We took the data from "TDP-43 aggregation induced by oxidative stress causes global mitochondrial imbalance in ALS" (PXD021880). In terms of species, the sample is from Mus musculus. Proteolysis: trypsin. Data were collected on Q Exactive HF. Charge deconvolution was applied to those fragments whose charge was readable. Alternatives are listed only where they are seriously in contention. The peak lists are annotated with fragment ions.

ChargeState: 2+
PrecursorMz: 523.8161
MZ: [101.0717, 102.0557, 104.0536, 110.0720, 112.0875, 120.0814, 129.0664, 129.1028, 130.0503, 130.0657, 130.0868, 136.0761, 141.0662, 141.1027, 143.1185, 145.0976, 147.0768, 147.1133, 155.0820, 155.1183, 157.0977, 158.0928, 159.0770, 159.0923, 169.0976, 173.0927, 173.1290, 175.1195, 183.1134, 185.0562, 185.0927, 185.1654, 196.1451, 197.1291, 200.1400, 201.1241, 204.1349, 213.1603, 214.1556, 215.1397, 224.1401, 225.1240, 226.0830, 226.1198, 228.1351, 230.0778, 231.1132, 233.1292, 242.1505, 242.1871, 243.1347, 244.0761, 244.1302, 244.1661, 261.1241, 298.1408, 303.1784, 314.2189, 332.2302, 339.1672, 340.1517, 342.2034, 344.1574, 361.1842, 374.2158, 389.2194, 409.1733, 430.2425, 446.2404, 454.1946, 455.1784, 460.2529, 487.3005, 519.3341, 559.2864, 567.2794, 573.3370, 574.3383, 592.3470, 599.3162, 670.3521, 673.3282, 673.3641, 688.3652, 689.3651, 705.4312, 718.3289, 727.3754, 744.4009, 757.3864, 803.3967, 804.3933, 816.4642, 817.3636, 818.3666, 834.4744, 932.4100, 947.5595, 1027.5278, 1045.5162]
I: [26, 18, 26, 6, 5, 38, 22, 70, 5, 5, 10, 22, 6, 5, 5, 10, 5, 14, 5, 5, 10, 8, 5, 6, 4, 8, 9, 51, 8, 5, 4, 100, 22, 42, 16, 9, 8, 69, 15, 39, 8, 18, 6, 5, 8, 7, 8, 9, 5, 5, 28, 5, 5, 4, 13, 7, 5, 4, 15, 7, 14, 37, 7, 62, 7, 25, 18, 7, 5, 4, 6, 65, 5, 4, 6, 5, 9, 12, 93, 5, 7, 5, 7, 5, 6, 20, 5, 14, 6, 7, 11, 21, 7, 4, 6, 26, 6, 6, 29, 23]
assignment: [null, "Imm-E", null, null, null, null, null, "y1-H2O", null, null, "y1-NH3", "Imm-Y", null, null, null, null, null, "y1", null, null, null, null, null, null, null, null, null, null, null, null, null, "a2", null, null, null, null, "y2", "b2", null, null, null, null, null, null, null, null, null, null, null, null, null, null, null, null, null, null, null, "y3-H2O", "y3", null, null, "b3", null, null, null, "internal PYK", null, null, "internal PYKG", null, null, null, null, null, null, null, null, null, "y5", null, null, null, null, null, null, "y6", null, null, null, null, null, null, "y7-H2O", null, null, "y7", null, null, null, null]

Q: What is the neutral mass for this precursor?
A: 1045.618 Da; that is (m/z − 1.00728) times 2.

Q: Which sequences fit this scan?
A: IVEIPYKGK (confidence 99%)